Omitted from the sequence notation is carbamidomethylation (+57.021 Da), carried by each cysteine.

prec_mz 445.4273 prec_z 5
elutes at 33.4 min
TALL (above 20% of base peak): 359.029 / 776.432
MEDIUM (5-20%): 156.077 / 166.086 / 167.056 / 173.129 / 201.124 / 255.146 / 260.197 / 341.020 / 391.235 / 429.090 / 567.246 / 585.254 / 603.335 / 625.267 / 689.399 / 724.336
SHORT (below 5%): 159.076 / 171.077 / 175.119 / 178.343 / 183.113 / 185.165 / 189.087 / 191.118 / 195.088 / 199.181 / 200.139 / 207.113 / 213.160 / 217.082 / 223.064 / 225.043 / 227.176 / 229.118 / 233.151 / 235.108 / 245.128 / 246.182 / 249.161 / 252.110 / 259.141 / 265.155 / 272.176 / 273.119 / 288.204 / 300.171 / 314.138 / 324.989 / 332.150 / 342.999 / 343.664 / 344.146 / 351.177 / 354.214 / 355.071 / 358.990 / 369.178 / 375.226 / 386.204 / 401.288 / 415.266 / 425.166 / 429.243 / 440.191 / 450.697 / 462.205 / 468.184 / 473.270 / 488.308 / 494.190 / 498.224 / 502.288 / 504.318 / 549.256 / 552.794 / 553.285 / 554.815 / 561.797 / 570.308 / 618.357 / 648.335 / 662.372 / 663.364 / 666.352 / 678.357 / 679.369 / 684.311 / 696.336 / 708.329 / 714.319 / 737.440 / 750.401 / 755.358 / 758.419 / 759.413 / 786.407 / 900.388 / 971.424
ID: SENHVFADAIGHHIQNVVVH
Conf.: 90%
Chemical formula: C98H147N31O29
Error: +0.9 ppm
Cleavages seen: 11 of 19
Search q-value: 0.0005
Termini: one end was not made by the enzyme
Order not shown by the fragments: S1-E2, N3-H4, V5-F6, A7-D8, G11-H12, I14-V17
Annotated peaks: y1 156.077; a2 189.087; b2 217.082; y2 255.146; y3 354.214; a4 440.191; b8++ 450.697; b4 468.184; y8++ 473.270; y10-NH3++ 561.797; y10++ 570.308; y12++ 662.372; y6-NH3 678.357; b13++ 708.329; b6 714.319; b8 900.388; b9 971.424

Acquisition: In terms of species, the sample is from Arabidopsis thaliana. The sample: material: whole seedlings; time: 11 days old. The digest was prepared with trypsin. MS2 spectra: HCD, acquired on Orbitrap Fusion Lumos.